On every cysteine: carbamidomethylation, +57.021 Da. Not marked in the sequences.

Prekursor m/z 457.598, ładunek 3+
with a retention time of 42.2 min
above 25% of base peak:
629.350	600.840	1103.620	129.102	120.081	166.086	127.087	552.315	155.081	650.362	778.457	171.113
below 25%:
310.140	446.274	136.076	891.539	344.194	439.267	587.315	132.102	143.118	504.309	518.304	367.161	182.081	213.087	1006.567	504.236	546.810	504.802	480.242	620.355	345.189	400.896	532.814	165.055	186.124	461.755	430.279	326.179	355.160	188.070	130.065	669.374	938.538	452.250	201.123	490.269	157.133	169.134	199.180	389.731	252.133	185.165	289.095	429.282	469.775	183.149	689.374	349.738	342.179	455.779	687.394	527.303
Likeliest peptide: IGPPDIKGRASIF (0.99)
Elemental formula: C63H103N17O17 | Intensity explained: 63% | Protein match: Mitochondrial inner membrane m-AAA protease component AFG3L2 (AFG3L2, Q9Y4W6) | Location: 475-487 | Protein's organism: Homo sapiens | Order not shown by the fragments: I6-K7, G8-S11
Assignments: 166.09: y_1+, 650.36: y_6+, 891.54: y_8+, 446.27: y_8++, 1006.57: y_9+, 1103.62: y_10+, 552.32: y_10++, 600.84: y_11++, 400.90: y_11+++, 629.35: y_12++, 171.11: b_2+, 480.24: b_5+, 546.81: b_11++, 143.12: a_2+, 452.25: a_5+, 127.09: internal GP-CO, 155.08: internal GP, 186.12: internal KG, 201.12: internal SI, 213.09: internal PD, 252.13: internal GPP, 310.14: internal PPD, 367.16: internal GPPD, 120.08: F immonium

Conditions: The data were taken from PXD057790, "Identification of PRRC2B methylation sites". The sample is from Homo sapiens. Sample conditions: strain: HEK 293T; extract: chymotrypsin digest. Peptides were generated by digestion with chymotrypsin. Run on Q Exactive, fragmented with HCD.